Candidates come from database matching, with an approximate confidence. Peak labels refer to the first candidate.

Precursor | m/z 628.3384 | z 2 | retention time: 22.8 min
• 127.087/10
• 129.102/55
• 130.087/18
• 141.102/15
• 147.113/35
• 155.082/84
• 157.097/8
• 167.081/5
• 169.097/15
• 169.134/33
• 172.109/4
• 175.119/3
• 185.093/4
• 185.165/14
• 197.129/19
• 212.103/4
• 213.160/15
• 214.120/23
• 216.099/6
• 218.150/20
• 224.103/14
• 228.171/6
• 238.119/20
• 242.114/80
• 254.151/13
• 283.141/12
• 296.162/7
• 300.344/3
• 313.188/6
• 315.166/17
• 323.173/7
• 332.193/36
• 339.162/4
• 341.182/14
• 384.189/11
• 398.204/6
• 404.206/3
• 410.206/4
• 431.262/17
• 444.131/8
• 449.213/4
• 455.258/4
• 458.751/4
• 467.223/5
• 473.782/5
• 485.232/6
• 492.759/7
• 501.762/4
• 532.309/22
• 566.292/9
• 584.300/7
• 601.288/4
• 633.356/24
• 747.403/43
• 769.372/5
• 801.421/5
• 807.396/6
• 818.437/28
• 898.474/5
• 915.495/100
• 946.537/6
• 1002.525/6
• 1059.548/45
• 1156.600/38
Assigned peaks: 147.113 y1, 218.150 y2, 332.193 y3, 431.262 y4, 532.309 y5, 633.356 y6, 747.403 y7, 818.437 y8, 915.495 y9, 1002.525 y10, 501.762 y10 2+, 1059.548 y11, 1156.600 y12, 197.129 b2, 254.151 b3, 341.182 b4, 129.102 y1-H2O, 130.087 y1-NH3, 315.166 y3-NH3, 801.421 y8-NH3, 898.474 y9-NH3, 492.759 y10-H2O 2+, 323.173 b4-H2O, 807.396 b9-H2O, 169.134 a2, 313.188 a4, 127.087 int PG-CO, 141.102 int PA-CO, 155.082 int PG, 157.097 int SP-CO, 167.081 int SP-H2O, 169.097 int PA, 185.093 int SP, 214.120 int VN, 216.099 int NT, 224.103 int PGS-H2O, 242.114 int PGS, 283.141 int PAN, 384.189 int PANT, 410.206 int PGSPA
Proposed peptides:
#1 VPGSPANTTVNAK: 0.99
Modified residues: none
Error: +4.3 ppm
Explained intensity: 85%
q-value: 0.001
From protein: Flavodoxin-like domain-containing protein (HMPREF9195_00591, A0AA87NNM0)
Protein positions: 27-39

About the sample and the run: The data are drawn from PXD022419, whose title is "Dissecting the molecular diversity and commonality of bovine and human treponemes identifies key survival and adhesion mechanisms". Recorded for this sample: material: cell pellet. Enzymatic digestion was performed using trypsin. Source instrument: Q Exactive.